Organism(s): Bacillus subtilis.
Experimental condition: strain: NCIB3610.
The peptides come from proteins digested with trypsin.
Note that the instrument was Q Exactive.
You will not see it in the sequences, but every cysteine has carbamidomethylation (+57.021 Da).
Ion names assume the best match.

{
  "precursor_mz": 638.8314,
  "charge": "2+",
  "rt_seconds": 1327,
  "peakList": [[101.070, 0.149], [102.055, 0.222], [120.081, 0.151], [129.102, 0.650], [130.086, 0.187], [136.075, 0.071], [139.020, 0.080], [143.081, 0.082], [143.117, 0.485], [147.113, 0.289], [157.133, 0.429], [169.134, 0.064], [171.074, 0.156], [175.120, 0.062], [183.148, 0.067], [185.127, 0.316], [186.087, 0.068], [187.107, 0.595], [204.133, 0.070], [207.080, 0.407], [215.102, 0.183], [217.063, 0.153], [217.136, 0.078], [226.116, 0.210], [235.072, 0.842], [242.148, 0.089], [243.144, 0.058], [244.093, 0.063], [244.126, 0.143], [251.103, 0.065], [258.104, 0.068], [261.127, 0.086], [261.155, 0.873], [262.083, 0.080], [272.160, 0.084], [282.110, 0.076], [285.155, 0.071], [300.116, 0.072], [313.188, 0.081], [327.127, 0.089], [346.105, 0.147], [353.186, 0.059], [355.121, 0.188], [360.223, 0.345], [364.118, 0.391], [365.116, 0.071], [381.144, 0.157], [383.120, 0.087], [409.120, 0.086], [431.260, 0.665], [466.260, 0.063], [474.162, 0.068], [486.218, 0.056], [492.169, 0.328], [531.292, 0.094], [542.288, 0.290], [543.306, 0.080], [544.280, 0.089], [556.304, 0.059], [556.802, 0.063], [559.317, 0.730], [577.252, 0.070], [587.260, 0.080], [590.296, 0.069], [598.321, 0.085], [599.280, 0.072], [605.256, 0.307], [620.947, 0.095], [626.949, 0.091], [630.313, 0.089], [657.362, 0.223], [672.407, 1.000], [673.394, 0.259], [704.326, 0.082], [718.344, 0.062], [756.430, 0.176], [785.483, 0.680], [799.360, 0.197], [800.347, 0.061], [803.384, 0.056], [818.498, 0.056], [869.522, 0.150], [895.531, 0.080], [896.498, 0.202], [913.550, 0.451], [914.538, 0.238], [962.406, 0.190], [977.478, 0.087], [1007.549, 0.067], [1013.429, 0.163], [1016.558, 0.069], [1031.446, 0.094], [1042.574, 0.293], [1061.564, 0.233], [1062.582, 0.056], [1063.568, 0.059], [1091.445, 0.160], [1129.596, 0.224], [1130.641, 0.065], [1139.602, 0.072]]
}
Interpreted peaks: 147.11 (y1), 261.16 (y2), 360.22 (y3), 431.26 (y4), 559.32 (y5), 672.41 (y6), 785.48 (y7), 913.55 (y8), 1042.57 (y9), 235.07 (b2), 364.12 (b3), 492.17 (b4), 605.26 (b5), 718.34 (b6), 129.10 (y1-18), 130.09 (y1-17), 243.14 (y2-18), 244.13 (y2-17), 542.29 (y5-17), 556.30 (y10-18^2), 556.80 (y10-17^2), 171.07 (b2-64), 217.06 (b2-18), 300.12 (b3-64), 346.11 (b3-18), 474.16 (b4-18), 587.26 (b5-18), 207.08 (a2), 630.31 (prec-17^2), 242.15 (int. QL), 285.16 (int. AVN), 313.19 (int. IQA), 101.07 (immonium Q), 102.06 (immonium E)
Peptide: M(+15.99)SEQLIQAVNK
Reliability: 99%
Calculated monoisotopic mass: 1275.6493 Da; Error: -0.8 ppm; Share of listed intensity explained: 55%; Bonds covered: 9 of 10; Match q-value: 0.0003; Protein's organism: Bacillus subtilis